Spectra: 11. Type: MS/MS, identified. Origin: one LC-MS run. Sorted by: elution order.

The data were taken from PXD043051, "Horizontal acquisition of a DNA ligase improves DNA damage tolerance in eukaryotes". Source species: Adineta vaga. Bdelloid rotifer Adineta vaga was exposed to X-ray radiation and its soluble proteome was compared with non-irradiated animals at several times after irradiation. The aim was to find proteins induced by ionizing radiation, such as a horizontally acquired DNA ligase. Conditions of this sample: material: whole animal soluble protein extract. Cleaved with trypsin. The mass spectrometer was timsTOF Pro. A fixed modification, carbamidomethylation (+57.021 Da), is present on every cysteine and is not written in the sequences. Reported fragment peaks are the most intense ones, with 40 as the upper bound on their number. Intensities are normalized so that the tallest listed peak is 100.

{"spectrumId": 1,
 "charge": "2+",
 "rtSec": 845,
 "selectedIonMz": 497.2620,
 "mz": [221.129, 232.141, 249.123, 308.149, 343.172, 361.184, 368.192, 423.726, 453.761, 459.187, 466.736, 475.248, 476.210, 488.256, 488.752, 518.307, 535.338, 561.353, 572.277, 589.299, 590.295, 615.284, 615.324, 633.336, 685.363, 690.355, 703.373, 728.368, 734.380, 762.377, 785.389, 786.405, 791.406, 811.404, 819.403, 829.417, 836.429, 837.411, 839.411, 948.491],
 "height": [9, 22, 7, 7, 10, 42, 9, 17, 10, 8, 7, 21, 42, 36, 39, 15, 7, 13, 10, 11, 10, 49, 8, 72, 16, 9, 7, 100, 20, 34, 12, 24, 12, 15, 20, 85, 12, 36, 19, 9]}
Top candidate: FTLRDEGR, 99%
Modified residues: none; Error: +5.5 ppm; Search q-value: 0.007; Neutral mass: 992.509 Da
Fragment assignments: y2 +GR (232.141), y3 +E (361.184), y4 +D (476.210), y7++ +TLR (423.726), b2 +FT (249.123), b4 +LR (518.307), b5 +D (633.336), b6 +E (762.377), b7 +G (819.403), y3-H2O (343.172), y4-NH3 (459.187), y5-NH3 (615.284), y5-NH3++ (308.149), y6-NH3 (728.368), y7-NH3 (829.417), b5-H2O (615.324), a2 (221.129), a6 (734.380), a7 (791.406), prec-H2O++ (488.256), prec-NH3++ (488.752)

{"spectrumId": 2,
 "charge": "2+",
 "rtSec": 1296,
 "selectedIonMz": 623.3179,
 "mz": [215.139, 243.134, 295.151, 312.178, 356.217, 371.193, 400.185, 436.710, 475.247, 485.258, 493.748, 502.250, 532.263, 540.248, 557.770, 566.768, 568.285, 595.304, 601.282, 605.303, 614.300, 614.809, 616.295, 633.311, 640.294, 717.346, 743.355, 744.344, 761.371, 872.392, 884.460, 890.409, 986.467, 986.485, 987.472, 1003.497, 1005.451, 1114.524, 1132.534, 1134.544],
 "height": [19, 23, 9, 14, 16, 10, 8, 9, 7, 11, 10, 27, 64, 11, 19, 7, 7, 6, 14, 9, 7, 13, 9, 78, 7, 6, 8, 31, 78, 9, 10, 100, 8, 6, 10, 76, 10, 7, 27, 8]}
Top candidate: IEIEQTGYHR, 99%
Modified residues: none; Error: +5.1 ppm; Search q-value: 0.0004; Neutral mass: 1244.621 Da
Fragment assignments: y2 +HR (312.178), y3 +Y (475.247), y4 +G (532.263), y5 +T (633.311), y6 +Q (761.371), y7 +E (890.409), y8 +I (1003.497), y8++ (502.250), y9 +E (1132.534), y9++ (566.768), b2 +IE (243.134), b3 +I (356.217), b4 +E (485.258), y2-NH3 (295.151), y6-H2O (743.355), y6-NH3 (744.344), y7-H2O (872.392), y7-H2O++ (436.710), y8-NH3 (986.467), y9-H2O (1114.524), y9-H2O++ (557.770), b5-H2O (595.304), a2 (215.139), prec-H2O++ (614.300), prec-NH3++ (614.809), int IEQ (371.193), y8-NH3 iso1 (987.472)

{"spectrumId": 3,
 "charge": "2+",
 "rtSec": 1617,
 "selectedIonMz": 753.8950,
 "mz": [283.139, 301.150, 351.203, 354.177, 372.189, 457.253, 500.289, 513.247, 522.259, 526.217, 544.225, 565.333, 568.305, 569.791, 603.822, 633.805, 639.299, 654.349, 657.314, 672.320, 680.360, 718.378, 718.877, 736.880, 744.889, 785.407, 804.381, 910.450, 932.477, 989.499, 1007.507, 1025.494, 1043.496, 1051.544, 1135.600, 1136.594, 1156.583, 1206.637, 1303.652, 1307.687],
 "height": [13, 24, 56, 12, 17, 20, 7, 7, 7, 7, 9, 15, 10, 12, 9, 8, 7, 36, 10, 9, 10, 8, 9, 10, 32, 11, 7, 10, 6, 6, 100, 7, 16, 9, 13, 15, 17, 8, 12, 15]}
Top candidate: AQTAKPTEDTIFGK, 99%
Modified residues: none; Error: +1.9 ppm; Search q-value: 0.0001; Neutral mass: 1505.775 Da
Fragment assignments: y3 +FGK (351.203), y5 +TI (565.333), y6 +D (680.360), y8 +TE (910.450), y9 +P (1007.507), y10 +K (1135.600), y10++ (568.305), y11 +A (1206.637), y11++ (603.822), y12 +T (1307.687), y12++ (654.349), y13++ +Q (718.378), b3 +AQT (301.150), b4 +A (372.189), b5 +K (500.289), b10 (1043.496), b10++ (522.259), b11 +I (1156.583), b12 +F (1303.652), y9-H2O (989.499), b3-H2O (283.139), b4-H2O (354.177), b10-H2O (1025.494), b10-H2O++ (513.247), b11-H2O++ (569.791), b13-NH3++ (672.320), prec-H2O++ (744.889), int PTEDT (544.225), int PTEDTI (657.314), y13++ iso1 (718.877), y10 iso1 (1136.594)

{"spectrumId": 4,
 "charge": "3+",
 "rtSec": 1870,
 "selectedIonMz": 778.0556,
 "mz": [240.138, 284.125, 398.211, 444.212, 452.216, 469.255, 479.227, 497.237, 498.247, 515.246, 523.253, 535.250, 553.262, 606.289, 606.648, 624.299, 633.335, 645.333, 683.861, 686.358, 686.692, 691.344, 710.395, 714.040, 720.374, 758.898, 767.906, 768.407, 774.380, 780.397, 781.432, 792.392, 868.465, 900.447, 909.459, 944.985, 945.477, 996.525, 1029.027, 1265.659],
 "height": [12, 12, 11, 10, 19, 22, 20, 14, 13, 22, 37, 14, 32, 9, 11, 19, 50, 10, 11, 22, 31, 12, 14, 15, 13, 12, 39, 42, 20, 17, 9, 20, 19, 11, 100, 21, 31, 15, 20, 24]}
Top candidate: SSTPAAPADPATPTAQSAQLAHNK, 99%
Modified residues: none; Error: -0.2 ppm; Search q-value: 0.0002; Neutral mass: 2331.145 Da
Fragment assignments: y3 +HNK (398.211), y4 +A (469.255), y6 +QL (710.395), y7 +A (781.432), y8 +S (868.465), y9 +Q (996.525), y12 +PTA (1265.659), y12++ (633.335), y13++ +T (683.861), y15++ +PA (767.906), y18++ +PAD (909.459), y19++ +A (944.985), y21++ +PA (1029.027), y21+++ (686.358), b5 (444.212), b6 +A (515.246), y15-H2O++ (758.898), y18-H2O++ (900.447), b6-H2O (497.237), int PAD (284.125), int PADPA (452.216), int PAAPAD (523.253), int PADPAT (553.262), y21+++ iso1 (686.692), y15++ iso1 (768.407)

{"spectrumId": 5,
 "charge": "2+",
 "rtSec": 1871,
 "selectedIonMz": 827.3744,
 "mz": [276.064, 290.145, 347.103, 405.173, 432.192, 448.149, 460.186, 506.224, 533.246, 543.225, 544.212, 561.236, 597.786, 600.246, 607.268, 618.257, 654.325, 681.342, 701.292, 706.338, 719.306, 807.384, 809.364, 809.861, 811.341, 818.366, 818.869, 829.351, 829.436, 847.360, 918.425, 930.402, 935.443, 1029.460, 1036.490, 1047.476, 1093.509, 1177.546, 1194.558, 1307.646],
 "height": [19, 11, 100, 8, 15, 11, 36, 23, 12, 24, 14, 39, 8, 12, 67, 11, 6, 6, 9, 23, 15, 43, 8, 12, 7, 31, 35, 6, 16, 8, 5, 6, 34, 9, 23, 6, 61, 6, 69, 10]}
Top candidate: CDALTGTQTVTTDDR, 99%
Modified residues: only the fixed ones; Error: +1.9 ppm; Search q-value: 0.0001; Neutral mass: 1652.734 Da
Fragment assignments: y2 +DR (290.145), y3 +D (405.173), y4 +T (506.224), y5 +T (607.268), y6 +V (706.338), y7 +T (807.384), y8 +Q (935.443), y9 +T (1036.490), y10 +G (1093.509), y11 +T (1194.558), y11++ (597.786), y12 +L (1307.646), y12++ (654.325), b2 +CD (276.064), b3 +A (347.103), b4 +L (460.186), b5 +T (561.236), b6 +G (618.257), b7 +T (719.306), b8 +Q (847.360), b10 +TV (1047.476), y8-NH3 (918.425), y11-NH3 (1177.546), b5-H2O (543.225), b6-H2O (600.246), b7-H2O (701.292), b8-H2O (829.351), b9-H2O (930.402), b10-H2O (1029.460), a4 (432.192), prec-H2O++ (818.366), prec-NH3++ (818.869)

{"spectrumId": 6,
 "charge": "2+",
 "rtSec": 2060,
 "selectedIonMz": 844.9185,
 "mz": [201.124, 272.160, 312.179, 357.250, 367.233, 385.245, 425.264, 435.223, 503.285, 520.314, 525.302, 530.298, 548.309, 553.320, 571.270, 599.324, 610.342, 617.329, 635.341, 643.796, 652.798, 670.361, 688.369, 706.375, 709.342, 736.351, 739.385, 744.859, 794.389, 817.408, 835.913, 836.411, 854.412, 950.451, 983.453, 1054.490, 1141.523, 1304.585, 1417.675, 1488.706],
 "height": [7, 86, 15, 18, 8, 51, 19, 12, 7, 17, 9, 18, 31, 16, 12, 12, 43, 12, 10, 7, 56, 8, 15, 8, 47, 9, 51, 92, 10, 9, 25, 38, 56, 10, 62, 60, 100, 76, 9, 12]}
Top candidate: TVAIYSAEDEGQLHR, 99%
Modified residues: none; Error: +3.5 ppm; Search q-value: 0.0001; Neutral mass: 1687.822 Da
Fragment assignments: y2 +HR (312.179), y3 +L (425.264), y4 +Q (553.320), y5 +G (610.342), y6 +E (739.385), y7 +D (854.412), y8 +E (983.453), y9 +A (1054.490), y10 +S (1141.523), y10++ (571.270), y11 +Y (1304.585), y11++ (652.798), y12 +I (1417.675), y12++ (709.342), y13 +A (1488.706), y13++ (744.859), y14++ +V (794.389), b2 +TV (201.124), b3 +A (272.160), b4 +I (385.245), b5 +Y (548.309), b6 +S (635.341), b7 +A (706.375), b9 +ED (950.451), y11-H2O++ (643.796), y13-NH3++ (736.351), b4-H2O (367.233), b5-H2O (530.298), b6-H2O (617.329), b7-H2O (688.369), b8-H2O (817.408), a4 (357.250), a5 (520.314), prec-H2O++ (835.913), prec-NH3++ (836.411), int AIYS (435.223)

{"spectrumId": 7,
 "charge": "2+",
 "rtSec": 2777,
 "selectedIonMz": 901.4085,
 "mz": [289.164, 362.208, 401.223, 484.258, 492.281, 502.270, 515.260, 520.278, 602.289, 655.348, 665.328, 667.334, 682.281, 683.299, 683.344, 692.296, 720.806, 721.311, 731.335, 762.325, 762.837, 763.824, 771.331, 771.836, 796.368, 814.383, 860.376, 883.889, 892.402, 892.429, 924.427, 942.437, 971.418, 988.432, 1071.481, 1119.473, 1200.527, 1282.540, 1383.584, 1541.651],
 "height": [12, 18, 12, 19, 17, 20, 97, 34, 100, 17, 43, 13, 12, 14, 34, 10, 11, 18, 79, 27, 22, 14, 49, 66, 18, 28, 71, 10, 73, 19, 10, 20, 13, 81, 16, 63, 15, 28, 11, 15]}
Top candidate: FLTGTYMQEESPEGGR, 99%
Modified residues: none; Error: +2.0 ppm; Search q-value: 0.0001; Neutral mass: 1800.802 Da
Fragment assignments: y3 +GGR (289.164), y5 +PE (515.260), y6 +S (602.289), y7 +E (731.335), y8 +E (860.376), y9 +Q (988.432), y10 +M (1119.473), y11 +Y (1282.540), y12 +T (1383.584), y12++ (692.296), y13++ +G (720.806), y14 +T (1541.651), y14++ (771.331), b3 +FLT (362.208), b5 +GT (520.278), b6 +Y (683.344), b7 +M (814.383), b8 +Q (942.437), b9 +E (1071.481), b10 +E (1200.527), y12-H2O++ (683.299), y14-H2O++ (762.325), b4-H2O (401.223), b5-H2O (502.270), b6-H2O (665.328), b7-H2O (796.368), b8-H2O (924.427), a5 (492.281), a6 (655.348), prec-H2O++ (892.402), y13++ iso1 (721.311), y14++ iso1 (771.836)

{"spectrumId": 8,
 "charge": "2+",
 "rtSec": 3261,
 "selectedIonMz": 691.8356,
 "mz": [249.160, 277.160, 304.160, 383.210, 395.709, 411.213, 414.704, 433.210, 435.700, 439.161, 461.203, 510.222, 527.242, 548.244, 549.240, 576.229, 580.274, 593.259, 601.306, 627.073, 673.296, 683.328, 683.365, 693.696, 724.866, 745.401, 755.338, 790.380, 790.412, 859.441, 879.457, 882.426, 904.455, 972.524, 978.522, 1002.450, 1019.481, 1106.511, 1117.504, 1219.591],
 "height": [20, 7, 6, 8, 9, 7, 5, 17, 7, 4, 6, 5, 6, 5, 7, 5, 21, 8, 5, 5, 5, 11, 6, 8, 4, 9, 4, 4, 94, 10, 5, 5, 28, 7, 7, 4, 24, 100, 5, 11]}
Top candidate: YLSDNPLFEER, 99%
Modified residues: none; Error: +3.8 ppm; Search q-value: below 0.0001; Neutral mass: 1381.657 Da
Fragment assignments: y2 +ER (304.160), y3 +E (433.210), y4 +F (580.274), y6 +PL (790.412), y6++ (395.709), y7 +N (904.455), y8 +D (1019.481), y9 +S (1106.511), y10 +L (1219.591), b5 (593.259), y8-NH3 (1002.450), b4-H2O (461.203), b5-NH3 (576.229), a2 (249.160), prec-NH3++ (683.328)

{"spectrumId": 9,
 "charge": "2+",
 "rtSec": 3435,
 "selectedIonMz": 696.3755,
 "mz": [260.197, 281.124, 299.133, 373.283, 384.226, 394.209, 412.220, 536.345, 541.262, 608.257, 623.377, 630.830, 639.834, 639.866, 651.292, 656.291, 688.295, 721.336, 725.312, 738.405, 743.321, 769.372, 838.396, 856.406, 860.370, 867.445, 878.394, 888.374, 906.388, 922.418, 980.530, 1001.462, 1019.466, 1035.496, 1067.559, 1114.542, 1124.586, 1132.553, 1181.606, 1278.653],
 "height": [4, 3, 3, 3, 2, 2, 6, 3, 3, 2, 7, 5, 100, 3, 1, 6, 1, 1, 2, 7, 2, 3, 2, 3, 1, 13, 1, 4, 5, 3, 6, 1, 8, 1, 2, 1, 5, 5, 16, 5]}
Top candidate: IPGGSIEDSYLLK, 99%
Modified residues: none; Error: +1.5 ppm; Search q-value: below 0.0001; Neutral mass: 1390.736 Da
Fragment assignments: y2 +LK (260.197), y3 +L (373.283), y4 +Y (536.345), y5 +S (623.377), y6 +D (738.405), y7 +E (867.445), y8 +I (980.530), y9 +S (1067.559), y10 +G (1124.586), y11 +G (1181.606), y12 +P (1278.653), y12++ (639.834), b5 (412.220), b8 +IED (769.372), b9 +S (856.406), b10 +Y (1019.466), b11 +L (1132.553), y12-H2O++ (630.830), b5-H2O (394.209), b9-H2O (838.396), b10-H2O (1001.462), b11-H2O (1114.542), a5 (384.226), int PGGS (299.133), int PGGSIE (541.262)

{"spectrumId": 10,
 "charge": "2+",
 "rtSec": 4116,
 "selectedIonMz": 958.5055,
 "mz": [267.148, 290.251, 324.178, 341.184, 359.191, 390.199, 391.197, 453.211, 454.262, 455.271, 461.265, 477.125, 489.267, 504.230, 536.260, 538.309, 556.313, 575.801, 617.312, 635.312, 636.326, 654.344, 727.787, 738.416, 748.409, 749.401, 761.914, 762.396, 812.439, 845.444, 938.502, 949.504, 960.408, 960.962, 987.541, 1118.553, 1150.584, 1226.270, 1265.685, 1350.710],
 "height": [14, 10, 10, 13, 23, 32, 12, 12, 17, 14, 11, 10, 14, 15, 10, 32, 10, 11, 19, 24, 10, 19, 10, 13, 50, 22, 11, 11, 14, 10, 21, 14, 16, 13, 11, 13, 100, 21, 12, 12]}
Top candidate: FFTGLSIPDGGVHVVGGEK, 90%
Modified residues: none; Error: +6.5 ppm; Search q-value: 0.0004; Neutral mass: 1914.996 Da
Fragment assignments: y4 (390.199), y5 +V (489.267), y10 (938.502), y12 +PD (1150.584), y12++ (575.801), y14 +SI (1350.710), b4 (453.211), b6-H2O (635.312), b7-H2O (748.409), b8-H2O (845.444), a2 (267.148), prec-H2O++ (949.504), int TGLS (359.191)

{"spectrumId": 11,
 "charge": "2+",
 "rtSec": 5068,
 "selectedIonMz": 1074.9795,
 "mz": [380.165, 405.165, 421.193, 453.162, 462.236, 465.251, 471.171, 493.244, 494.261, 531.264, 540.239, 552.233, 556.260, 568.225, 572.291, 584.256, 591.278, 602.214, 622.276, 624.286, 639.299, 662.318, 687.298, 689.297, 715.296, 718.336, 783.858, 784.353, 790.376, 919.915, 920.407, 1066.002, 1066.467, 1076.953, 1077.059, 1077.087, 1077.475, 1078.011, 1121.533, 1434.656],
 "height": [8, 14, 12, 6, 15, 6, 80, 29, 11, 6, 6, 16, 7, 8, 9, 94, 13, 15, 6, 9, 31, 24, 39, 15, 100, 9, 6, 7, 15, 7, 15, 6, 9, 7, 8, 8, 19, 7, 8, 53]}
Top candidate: YFCLMPSESLMQAEWEK, 99%
Modified residues: only the fixed ones; Error: +3.6 ppm; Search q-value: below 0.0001; Neutral mass: 2147.944 Da
Fragment assignments: y3 +WEK (462.236), y4 +E (591.278), y5 +A (662.318), y6 +Q (790.376), y9 +SLM (1121.533), y12 +PSE (1434.656), y15++ +CLM (919.915), b3 +YFC (471.171), b4 +L (584.256), b5 +M (715.296), b3-H2O (453.162), a4 (556.260), a5 (687.298), prec-NH3++ (1066.467), int CLM (405.165), int FCL (421.193), int FCLM (552.233)